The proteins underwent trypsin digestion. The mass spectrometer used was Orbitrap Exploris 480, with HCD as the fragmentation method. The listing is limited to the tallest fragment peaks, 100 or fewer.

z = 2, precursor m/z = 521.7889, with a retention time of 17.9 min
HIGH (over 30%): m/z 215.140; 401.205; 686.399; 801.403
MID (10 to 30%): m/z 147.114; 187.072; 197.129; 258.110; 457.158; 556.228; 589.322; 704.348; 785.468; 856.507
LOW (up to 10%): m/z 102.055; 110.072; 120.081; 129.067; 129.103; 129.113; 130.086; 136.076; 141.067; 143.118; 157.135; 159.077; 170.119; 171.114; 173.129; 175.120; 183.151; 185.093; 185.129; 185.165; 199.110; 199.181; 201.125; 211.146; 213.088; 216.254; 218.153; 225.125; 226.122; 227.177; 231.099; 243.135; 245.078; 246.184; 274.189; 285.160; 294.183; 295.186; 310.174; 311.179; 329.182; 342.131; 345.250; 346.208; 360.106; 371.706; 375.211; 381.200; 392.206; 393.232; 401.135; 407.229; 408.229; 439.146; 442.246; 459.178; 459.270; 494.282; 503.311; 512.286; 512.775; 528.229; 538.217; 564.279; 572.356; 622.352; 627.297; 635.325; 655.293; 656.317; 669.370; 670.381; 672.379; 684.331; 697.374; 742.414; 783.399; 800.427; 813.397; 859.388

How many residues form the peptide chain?
10 residues in total.

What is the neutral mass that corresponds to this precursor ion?
By the relation M = (m/z − 1.00728) × 2, M is 1041.563 Da.

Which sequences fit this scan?
GEAVNLNAVR [0.99]

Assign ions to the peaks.
- y1, 175.12
- y2, 274.19
- y4, 459.27
- y5, 572.36
- y6, 686.40
- y7, 785.47
- y8, 856.51
- b2, 187.07
- b3, 258.11
- y4-NH3, 442.25
- y6-NH3, 669.37
- a2, 159.08
- immonium E, 102.06
- immonium R, 129.11
Likely also present: EIPDEDVVK [z=2] - y1 147.11, b2 243.14, y2 246.18, y3 345.25, y5 589.32, y6 704.35, y7 801.40